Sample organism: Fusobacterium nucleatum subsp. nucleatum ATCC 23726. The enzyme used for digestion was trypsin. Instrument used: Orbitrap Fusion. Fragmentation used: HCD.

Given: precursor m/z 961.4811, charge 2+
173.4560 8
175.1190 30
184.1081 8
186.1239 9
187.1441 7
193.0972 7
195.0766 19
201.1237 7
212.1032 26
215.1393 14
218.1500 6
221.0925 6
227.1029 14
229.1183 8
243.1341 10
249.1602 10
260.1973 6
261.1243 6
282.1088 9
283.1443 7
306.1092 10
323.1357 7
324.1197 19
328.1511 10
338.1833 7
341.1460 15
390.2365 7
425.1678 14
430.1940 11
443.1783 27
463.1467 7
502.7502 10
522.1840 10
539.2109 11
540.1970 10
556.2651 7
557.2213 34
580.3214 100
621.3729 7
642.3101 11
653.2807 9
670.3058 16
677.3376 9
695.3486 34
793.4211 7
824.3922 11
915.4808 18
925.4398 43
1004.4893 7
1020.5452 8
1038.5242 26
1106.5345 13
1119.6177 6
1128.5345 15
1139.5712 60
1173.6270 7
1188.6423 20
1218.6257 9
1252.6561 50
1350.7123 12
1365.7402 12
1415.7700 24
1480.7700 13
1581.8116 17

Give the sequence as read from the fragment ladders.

Neutral mass 1920.948 Da (precursor m/z 961.4811, 2+).

The y series goes from the C-terminus, and its starting value is water plus a proton (19.018):
y1 175.1190: +156.1012 = R
y? 580.3214: +405.2024 = an open gap
y? 695.3486: +115.0272 = a mass that would fit D
y? 824.3922: +129.0436 = E
y? 925.4398: +101.0476 = T
y? 1038.5242: +113.0844 = L/I
y? 1139.5712: +101.0470 = T
y? 1252.6561: +113.0849 = L/I
y? 1365.7402: +113.0841 = L/I
y? 1480.7700: +115.0298 = D
y? 1581.8116: +101.0416 = T
From the last y ion to the whole peptide (MH+): 340.14 = an open gap

b ions read from the N-terminal end; the starting point is a proton (1.007):
b2 212.1032: +211.0959 = maybe N + P; order not shown
b3 341.1460: +129.0428 = E
b5 557.2213: +216.0753 = maybe D + T, or E + S; order not shown
b6 670.3058: +113.0845 = L/I

The steps fix [gap 211.0959]ETDLLTLTE[gap 115.0272][gap 405.2024]R, where a mass stands for residues that they leave open. Read L as L or I.

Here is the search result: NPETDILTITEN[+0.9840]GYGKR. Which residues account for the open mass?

211.0959 Da is NP, whose residues add up to 211.096.
115.0272 Da is N[+0.9840], whose residues add up to 115.027.
405.2024 Da is GYGK, whose residues add up to 405.201.
Total: 1920.943 Da calculated, 1920.948 Da from the precursor.

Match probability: 98%
Fragment ions:
mz,ion
175.1190,y1
184.1081,a2
186.1239,internal GK
187.1441,internal LT-CO
193.0972,internal GY-CO
195.0766,b2-NH3
201.1237,internal DI-CO
212.1032,b2
215.1393,internal LT
221.0925,internal GY
227.1029,internal PE
229.1183,internal DI
323.1357,b3-H2O
324.1197,b3-NH3
328.1511,internal PET
341.1460,b3
425.1678,b4-NH3
443.1783,internal PETD
539.2109,b5-H2O
540.1970,b5-NH3
556.2651,internal PETDI
557.2213,b5
580.3214,y5
642.3101,a6
653.2807,b6-NH3
670.3058,b6
695.3486,y6
824.3922,y7
925.4398,y8
1038.5242,y9
1139.5712,y10
1252.6561,y11
1365.7402,y12
1480.7700,y13
1581.8116,y14